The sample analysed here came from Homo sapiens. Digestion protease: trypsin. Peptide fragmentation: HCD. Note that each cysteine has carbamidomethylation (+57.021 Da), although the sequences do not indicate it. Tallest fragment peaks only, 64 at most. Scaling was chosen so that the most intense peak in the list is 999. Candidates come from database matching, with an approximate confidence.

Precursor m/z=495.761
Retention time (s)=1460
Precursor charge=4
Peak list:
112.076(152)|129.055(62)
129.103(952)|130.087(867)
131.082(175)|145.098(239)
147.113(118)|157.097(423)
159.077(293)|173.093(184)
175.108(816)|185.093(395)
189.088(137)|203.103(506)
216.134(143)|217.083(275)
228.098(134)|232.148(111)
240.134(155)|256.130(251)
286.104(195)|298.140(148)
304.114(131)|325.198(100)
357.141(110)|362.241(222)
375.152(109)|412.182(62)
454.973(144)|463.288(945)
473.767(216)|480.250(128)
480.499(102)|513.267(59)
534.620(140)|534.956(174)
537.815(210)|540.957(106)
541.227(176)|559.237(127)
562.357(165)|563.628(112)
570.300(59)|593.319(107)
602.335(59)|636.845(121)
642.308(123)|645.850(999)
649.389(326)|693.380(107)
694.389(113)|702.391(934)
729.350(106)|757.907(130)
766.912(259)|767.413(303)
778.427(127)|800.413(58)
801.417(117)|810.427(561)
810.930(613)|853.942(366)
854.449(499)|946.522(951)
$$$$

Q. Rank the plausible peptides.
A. TTASSELSEKPAESVTSKK (very high)

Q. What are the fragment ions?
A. 129.10 [y1-H2O], 130.09 [y1-NH3], 131.08 [internal-AS-CO], 145.10 [internal-TA-CO], 147.11 [y1], 159.08 [internal-AS], 173.09 [internal-TA], 175.11 [a2], 185.09 [b2-H2O], 189.09 [internal-TS], 203.10 [b2], 216.13 [internal-SK], 217.08 [internal-SE], 232.15 [y4(2+)], 256.13 [b3-H2O], 286.10 [internal-SSE-H2O], 298.14 [internal-PAE], 304.11 [internal-SSE], 325.20 [y6(2+)], 362.24 [y3], 375.15 [internal-ASSE], 463.29 [y4], 473.77 [y9(2+)], 537.82 [y10(2+)], 559.24 [b6-H2O], 562.36 [y5], 602.34 [y11(2+)], 636.85 [y12-H2O(2+)], 645.85 [y12(2+)], 649.39 [y6], 693.38 [y13-H2O(2+)], 702.39 [y13(2+)], 757.91 [y14-H2O(2+)], 766.91 [y14(2+)], 767.41 [y14(2+) 13C], 778.43 [y7], 801.42 [y15-H2O(2+)], 810.43 [y15(2+)], 810.93 [y15(2+) 13C], 853.94 [y16(2+)], 854.45 [y16(2+) 13C], 946.52 [y9]

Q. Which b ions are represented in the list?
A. b2.

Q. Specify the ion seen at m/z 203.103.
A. At m/z 203.103: b2, corresponding to the first 2 residues (TT), charge 1+.

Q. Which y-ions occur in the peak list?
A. y1, y3, y4, y5, y6, y7, y9, y10, y11, y12, y13, y14, y15 and y16.